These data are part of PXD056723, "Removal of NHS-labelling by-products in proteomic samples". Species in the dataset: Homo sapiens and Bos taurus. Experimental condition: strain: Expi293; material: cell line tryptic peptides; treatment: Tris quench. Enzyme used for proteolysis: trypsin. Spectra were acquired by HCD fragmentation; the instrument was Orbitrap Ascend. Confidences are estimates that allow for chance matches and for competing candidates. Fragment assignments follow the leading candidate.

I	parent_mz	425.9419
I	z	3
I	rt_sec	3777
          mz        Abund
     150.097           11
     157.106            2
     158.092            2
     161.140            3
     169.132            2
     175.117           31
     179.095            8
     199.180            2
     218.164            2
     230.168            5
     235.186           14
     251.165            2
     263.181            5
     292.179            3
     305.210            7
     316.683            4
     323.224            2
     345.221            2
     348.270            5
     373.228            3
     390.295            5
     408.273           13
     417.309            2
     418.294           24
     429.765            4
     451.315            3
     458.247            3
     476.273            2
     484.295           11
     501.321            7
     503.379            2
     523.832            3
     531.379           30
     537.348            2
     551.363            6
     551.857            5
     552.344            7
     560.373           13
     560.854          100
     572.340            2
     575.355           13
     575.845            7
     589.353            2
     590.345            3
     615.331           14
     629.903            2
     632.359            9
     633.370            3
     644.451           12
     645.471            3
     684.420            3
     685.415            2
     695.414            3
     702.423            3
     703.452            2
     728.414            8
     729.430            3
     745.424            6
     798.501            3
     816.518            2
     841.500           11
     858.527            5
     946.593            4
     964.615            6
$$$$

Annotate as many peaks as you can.
y_1 +R (175.117) | y_4 +GLR (501.321) | y_4++ (251.165) | y_5 +M (632.359) | y_5++ (316.683) | y_6++ +L (373.228) | y_7 +L (858.527) | y_7++ (429.765) | b_1 +[+304.2071]-I (418.294) | b_2 +L (531.379) | b_3 +L (644.451) | b_7++ (551.363) | y_1-H2O (157.106) | y_1-NH3 (158.092) | y_4-NH3 (484.295) | y_5-NH3 (615.331) | y_6-NH3 (728.414) | y_7-NH3 (841.500) | a_1 (390.295) | a_2 (503.379) | internal-MGLR (458.247) | tag ion (305.210)

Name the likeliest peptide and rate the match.
[+304.2071]-ILLMGLRR
Match probability: 98%

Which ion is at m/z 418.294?
m/z 418.294 is identified as b_1, representing the first residue (I), charge 1+.

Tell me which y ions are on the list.
y1, y4, y5, y6 and y7.

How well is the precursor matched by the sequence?
Error in ppm: -11.2 (calculated m/z 425.9467).

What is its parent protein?
Ras-related GTP-binding protein C (RRAGC, Q9HB90, Homo sapiens), residues 64 to 71; it is shared, with other genes numbering 4.